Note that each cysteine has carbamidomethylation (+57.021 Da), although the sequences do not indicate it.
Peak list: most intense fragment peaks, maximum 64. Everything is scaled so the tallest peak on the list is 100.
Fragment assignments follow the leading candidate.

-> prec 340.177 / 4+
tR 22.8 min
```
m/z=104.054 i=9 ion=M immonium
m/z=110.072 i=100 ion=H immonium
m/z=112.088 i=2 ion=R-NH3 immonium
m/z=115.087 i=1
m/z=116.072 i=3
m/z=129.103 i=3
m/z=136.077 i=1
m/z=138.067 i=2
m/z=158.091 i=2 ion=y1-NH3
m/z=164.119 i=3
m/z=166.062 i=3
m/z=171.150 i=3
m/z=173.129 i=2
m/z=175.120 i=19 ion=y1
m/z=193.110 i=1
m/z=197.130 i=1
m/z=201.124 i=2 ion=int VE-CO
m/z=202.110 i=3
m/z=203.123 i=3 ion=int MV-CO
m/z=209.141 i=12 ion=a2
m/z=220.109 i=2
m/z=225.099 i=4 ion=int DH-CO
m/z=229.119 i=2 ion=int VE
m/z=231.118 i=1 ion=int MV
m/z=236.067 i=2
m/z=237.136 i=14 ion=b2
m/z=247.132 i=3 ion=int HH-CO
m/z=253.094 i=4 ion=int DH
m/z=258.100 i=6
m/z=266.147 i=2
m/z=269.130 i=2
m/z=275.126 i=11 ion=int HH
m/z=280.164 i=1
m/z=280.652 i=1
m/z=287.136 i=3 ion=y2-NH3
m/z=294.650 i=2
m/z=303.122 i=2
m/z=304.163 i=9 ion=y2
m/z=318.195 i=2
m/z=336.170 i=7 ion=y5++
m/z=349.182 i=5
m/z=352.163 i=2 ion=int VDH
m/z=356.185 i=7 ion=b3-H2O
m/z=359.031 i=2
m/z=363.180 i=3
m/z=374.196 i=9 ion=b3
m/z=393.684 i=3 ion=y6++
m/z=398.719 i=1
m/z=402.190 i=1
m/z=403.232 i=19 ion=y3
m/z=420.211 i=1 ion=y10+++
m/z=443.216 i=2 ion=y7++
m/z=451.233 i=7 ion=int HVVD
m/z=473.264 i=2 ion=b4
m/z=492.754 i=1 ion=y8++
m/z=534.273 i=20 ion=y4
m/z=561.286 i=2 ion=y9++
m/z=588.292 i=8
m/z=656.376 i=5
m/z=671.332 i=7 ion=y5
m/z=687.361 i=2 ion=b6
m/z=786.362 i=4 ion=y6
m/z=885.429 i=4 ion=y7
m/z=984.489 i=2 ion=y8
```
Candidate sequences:
1) VHHVVDHMVER (99%)
Modified residues: none; Elemental formula: C58H92N20O16S; Theoretical neutral mass: 1356.6721 Da; Explained intensity: 80%; Cleavages seen: 10 of 10; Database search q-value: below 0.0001; Residues the ladder does not order: none

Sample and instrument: Sample source (organism): Candida albicans. The peptides come from proteins digested with trypsin. The instrument in this experiment was LTQ Orbitrap Elite; ions were fragmented by HCD.